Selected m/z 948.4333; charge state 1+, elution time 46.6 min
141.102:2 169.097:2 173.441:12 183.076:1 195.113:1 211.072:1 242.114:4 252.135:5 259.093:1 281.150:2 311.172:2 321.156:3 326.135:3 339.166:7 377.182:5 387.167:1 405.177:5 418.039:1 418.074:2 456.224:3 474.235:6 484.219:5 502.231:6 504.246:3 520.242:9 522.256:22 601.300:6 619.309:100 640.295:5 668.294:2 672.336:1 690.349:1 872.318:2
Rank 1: EEAPPGSYV - very high, 99%
Modified residues: none
Molecular formula: C42H61N9O16
Calculated mass: 947.4236 Da
Explained intensity: 76%
Cleavages seen: 4 of 8
Neutral mass: 947.426 Da
Peak annotations:
y2: 281.150
y5: 522.256
y6: 619.309
y7: 690.349
b2: 259.093
b7: 668.294
y5-H2O: 504.246
y6-H2O: 601.300
y7-H2O: 672.336
a7: 640.295
int AP-CO: 141.102
int AP: 169.097
int PP: 195.113
int PGS: 242.114
int PPG: 252.135
int PPGS: 339.166
int PGSY: 405.177
int PPGSY: 502.231

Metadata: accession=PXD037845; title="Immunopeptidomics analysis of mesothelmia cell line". Taxonomy: Homo sapiens. Was there a digestion step? No, the peptides were measured without protease treatment. Data acquired on Orbitrap Fusion.